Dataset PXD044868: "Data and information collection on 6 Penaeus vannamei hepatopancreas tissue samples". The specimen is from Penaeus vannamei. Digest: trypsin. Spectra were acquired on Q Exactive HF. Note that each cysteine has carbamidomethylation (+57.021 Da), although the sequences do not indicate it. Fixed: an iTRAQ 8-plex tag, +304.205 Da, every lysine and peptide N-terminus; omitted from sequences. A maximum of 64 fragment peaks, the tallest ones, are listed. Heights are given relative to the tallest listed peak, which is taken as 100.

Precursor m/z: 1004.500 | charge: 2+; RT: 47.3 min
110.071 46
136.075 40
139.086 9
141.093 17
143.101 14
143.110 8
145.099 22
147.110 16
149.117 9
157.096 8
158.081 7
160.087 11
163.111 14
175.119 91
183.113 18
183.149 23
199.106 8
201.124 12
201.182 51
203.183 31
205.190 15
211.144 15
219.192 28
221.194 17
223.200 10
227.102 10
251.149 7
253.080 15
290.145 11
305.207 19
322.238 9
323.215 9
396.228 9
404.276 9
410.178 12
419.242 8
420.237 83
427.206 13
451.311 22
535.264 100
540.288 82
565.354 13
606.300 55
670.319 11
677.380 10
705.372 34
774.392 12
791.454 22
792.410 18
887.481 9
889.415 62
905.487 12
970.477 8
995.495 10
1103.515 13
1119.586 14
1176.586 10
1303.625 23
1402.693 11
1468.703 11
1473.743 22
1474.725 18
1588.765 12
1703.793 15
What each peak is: 175.119 y1; 290.145 y2; 427.206 y3; 540.288 y4; 889.415 y7; 1103.515 y9; 1303.625 y11; 1402.693 y12; 1473.743 y13; 1588.765 y14; 420.237 b1; 535.264 b2; 606.300 b3; 705.372 b4; 792.410 b5; 905.487 b6; 1119.586 b8; 1468.703 b11; 410.178 y3-17; 774.392 b5-18; 887.481 b6-18; 677.380 a4; 995.495 prec-18^2; 183.113 int(SL-18); 201.124 int(SL); 251.149 int(IH); 110.071 Imm-H
Hits:
1) DDAVSLVDSFDIHDR (99%)
Modified residues: only the fixed ones
Chemical formula: C79[13C]7H134N23[15N]O31
Theoretical neutral mass: 2006.9852 Da
Source protein: Uncharacterized protein (C7M84_023259, A0A3R7QM83)
Organism: Penaeus vannamei
Measured neutral mass: 2006.985 Da
Order not shown by the fragments: V7-D8, S9-D11